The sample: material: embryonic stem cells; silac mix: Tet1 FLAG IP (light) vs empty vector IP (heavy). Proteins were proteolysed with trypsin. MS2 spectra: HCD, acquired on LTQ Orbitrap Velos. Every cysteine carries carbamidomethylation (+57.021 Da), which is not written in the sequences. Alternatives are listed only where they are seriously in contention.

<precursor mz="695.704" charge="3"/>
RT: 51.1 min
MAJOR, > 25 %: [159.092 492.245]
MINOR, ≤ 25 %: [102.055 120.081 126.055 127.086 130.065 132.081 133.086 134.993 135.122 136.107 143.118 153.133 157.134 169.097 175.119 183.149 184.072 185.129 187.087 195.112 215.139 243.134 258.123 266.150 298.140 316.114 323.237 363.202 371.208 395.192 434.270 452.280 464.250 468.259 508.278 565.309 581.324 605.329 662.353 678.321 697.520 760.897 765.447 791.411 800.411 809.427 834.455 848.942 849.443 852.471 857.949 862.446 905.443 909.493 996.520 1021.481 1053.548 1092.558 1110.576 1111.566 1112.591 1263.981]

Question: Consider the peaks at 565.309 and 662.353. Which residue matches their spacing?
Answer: Measured gap 97.044 versus residue mass 97.053: a match to proline (P).

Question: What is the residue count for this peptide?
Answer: 21 residues in total.

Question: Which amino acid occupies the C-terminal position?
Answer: K, lysine.

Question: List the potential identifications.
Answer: IAWPPPAELGGSGSALEEGIK(+6)
Est. probability: 0.99

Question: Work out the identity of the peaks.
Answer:
immonium E	102.06
y1-H2O+	135.12
y1-NH3+	136.11
y1+	153.13
a2+	157.13
immonium W	159.09
int. PA	169.10
b2+	185.13
int. PP	195.11
int. EL-CO	215.14
int. EL	243.13
int. AW	258.12
int. PPA	266.15
int. PAE	298.14
int. EEG	316.11
y3+	323.24
int. PPPA	363.20
b3+	371.21
int. PPAE	395.19
y4-H2O+	434.27
y4+	452.28
b4+	468.26
int. PPPAE	492.25
int. PPAEL	508.28
b5+	565.31
y5+	581.32
int. PPPAEL	605.33
b6+	662.35
y16++	760.90
y7+	765.45
y17-H2O++	800.41
y17++	809.43
y8-H2O+	834.46
y18-H2O++	848.94
y18-NH3++	849.44
y8+	852.47
y18++	857.95
b8+	862.45
y9+	909.49
y10+	996.52
y11+	1053.55
y12-H2O+	1092.56
y12+	1110.58

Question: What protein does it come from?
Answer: LIM domain and actin-binding protein 1 (Lima1, Q9ERG0), residues 528 to 548.

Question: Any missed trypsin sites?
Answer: Missed sites: 0.

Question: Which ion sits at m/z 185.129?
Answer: Assignment for m/z 185.129: b2+, i.e. the first 2 residues (IA), charge 1+.

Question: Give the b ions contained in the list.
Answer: b2, b3, b4, b5, b6 and b8.